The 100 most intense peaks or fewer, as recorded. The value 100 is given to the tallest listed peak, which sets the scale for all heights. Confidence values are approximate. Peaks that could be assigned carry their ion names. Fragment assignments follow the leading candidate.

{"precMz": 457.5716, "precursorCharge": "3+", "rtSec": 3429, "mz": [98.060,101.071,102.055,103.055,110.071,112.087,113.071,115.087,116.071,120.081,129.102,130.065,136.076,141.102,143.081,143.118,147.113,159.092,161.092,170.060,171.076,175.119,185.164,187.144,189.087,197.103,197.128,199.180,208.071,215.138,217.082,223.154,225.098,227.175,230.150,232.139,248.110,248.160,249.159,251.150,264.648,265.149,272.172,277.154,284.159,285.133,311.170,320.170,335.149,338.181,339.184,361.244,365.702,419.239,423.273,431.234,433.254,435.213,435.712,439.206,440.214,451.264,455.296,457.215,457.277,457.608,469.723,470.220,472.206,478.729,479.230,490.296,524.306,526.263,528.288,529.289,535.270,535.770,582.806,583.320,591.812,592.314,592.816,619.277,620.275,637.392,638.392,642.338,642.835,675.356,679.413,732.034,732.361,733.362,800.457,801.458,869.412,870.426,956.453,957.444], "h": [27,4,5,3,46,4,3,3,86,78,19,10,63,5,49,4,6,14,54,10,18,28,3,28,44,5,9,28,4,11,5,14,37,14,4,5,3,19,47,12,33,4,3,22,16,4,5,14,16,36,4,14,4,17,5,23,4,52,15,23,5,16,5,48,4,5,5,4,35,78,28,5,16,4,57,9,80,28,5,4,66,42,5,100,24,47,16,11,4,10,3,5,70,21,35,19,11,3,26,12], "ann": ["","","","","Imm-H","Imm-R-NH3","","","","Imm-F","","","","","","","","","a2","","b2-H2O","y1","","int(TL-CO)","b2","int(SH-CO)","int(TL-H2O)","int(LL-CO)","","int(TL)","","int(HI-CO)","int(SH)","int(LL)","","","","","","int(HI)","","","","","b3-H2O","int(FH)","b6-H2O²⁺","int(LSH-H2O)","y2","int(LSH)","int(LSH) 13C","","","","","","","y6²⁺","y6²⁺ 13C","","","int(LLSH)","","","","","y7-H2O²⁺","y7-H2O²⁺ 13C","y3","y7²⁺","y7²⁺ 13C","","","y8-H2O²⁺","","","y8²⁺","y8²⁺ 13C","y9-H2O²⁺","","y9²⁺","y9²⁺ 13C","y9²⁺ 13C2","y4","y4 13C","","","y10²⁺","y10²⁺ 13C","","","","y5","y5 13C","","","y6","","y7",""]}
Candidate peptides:
* STLLSHIFHC(cam)R (confident, 99%)
Backbone bonds with an ion: 10 of 10; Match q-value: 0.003; From protein: GDH/6PGL endoplasmic bifunctional protein (H6pd, Q8CFX1); Location: 457-467; Species: Mus musculus; Neutral mass: 1369.693 Da

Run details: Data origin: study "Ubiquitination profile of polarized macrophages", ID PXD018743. The sample originates from Mus musculus. Sample conditions: material: macrophages; treatment: vehicle (PBS); extract: K-ε-GG ubiquitin remnant peptide enrichment. Protease for the digest: trypsin. MS instrument: Q Exactive | fragmentation: HCD.